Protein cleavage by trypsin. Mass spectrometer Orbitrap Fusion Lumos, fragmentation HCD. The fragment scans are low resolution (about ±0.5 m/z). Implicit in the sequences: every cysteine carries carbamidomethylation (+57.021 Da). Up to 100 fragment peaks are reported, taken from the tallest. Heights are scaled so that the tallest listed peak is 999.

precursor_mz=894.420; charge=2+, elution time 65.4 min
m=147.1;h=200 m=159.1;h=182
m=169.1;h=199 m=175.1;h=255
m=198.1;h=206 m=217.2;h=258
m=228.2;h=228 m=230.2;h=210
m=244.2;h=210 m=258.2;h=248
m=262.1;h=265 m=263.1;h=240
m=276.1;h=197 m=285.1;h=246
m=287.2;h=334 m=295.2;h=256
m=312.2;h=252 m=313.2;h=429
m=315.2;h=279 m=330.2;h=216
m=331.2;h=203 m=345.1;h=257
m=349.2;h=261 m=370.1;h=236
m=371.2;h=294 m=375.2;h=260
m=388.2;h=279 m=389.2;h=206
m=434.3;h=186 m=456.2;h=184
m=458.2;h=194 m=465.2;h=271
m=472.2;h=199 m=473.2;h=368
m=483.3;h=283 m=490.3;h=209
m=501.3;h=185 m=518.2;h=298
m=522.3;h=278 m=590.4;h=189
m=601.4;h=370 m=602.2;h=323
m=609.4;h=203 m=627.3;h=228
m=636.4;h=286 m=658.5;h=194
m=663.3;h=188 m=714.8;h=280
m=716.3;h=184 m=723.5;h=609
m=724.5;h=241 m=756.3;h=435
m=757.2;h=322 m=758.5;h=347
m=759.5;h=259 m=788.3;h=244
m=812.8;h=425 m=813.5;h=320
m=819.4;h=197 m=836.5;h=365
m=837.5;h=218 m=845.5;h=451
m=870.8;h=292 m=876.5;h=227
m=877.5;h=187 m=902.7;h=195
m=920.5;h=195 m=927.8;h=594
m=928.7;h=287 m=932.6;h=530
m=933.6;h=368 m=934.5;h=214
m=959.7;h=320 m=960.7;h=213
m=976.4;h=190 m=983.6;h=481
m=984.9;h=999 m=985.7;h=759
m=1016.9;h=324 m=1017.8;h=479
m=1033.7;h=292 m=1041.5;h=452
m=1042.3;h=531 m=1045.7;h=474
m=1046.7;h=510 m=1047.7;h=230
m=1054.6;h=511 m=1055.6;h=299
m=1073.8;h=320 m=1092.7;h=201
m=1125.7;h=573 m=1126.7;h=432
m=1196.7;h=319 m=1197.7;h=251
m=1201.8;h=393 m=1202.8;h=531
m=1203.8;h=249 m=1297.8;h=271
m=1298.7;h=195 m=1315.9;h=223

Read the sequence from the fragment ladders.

Since the precursor at m/z 894.420 has charge 2+, its neutral mass is 1786.825 Da.

y series (read from the C-terminus; start 19.018, water plus a proton):
y1 147.1: +128.1 = K/Q
y2 276.1: +129.0 = E
y3 375.2: +99.1 = V
y4 522.3: +147.1 = F
y5 636.4: +114.1 = N
y6 723.5: +87.1 = S
y7 836.5: +113.0 = L/I
y8 983.6: +147.1 = F
y9 1054.6: +71.0 = A
y10 1125.7: +71.1 = A
y11 1196.7: +71.0 = A
y12 1297.8: +101.1 = T
MH+ exceeds the last y ion by 490.0, corresponding to a gap (residues unknown)

b ladder as read from the N-terminus, with a proton (1.007) as the base:
b(n) 244.2: +243.2 = a gap consistent with D + K/Q, or E + N, or G + W, or R + S
b(n) 331.2: +87.0 = S
b(n) 663.3: +332.1 = a gap (residues unknown)

Given the precursor mass, the b ion at 331.2 and the y ion at 1297.8 break bonds that are 159.8 apart: C(+57.02)

From these steps alone: [gap 243.2]SCTAAAFLSNFVE(K/Q). Leu and Ile weigh the same, so both are written L.

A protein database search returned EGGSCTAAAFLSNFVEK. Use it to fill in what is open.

243.2 = EGG (calculated 243.086)
Whole peptide: calculated 1786.820 Da, measured 1786.825.

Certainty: 99%
Labelled peaks:
ion	m/z
y1	147.1
y2	276.1
y3	375.2
y4	522.3
y5	636.4
y6	723.5
y7	836.5
y8	983.6
y9	1054.6
y10	1125.7
y11	1196.7
y12	1297.8
b3	244.2
b4	331.2
b7	663.3
y2-H2O	258.2
y7-NH3	819.4
b2-H2O	169.1
b4-H2O	313.2
b5-H2O	473.2
b8-H2O	716.3
a2	159.1
y6 isotope	724.5
y7 isotope	837.5
y9 isotope	1055.6
y10 isotope	1126.7
y11 isotope	1197.7
y12 isotope	1298.7